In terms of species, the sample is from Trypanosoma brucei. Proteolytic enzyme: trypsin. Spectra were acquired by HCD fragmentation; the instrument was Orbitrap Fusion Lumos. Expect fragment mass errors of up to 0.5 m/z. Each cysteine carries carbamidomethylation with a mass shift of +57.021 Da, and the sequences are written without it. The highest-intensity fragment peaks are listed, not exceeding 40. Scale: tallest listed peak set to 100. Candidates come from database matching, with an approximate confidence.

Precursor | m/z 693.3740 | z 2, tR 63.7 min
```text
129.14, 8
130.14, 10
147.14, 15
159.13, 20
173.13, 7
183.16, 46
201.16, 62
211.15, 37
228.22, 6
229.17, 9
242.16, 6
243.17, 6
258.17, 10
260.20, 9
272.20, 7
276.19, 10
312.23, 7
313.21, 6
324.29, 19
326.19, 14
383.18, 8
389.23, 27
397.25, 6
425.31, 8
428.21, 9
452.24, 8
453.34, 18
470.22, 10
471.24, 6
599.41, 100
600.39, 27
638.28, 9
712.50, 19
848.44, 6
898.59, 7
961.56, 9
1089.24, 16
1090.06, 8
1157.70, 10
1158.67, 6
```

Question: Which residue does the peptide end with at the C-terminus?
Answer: K, lysine.

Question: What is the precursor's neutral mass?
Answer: 1384.733 Da, found by subtracting 1.00728 from the m/z and multiplying the difference by 2.

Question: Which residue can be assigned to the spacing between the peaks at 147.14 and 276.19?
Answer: The gap is 129.05, which matches glutamate (E), residue mass 129.04.

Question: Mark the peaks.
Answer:
y1 +K 147.14
y2 +E 276.19
y3 +L 389.23
y5 +PI 599.41
y6 +I 712.50
y7 +W 898.59
y10 +DGS 1157.70
b2 +EV 229.17
y1-H2O 129.14
y1-NH3 130.14
y2-H2O 258.17
b2-H2O 211.15
b3-H2O 326.19
b4-H2O 383.18
b5-H2O 470.22
a2 201.16
imm(W) 159.13
y5 M+1 600.39
y10 M+1 1158.67

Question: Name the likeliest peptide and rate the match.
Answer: EVDGSWIPILEK
Match probability: 0.99

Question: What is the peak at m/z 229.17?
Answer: It is b2 at m/z 229.17: the first 2 residues (EV), charge 1+.

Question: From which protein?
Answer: 2-oxoglutarate dehydrogenase subunit, putative (Tb11.47.0004, Q387A7), residues 59 to 70.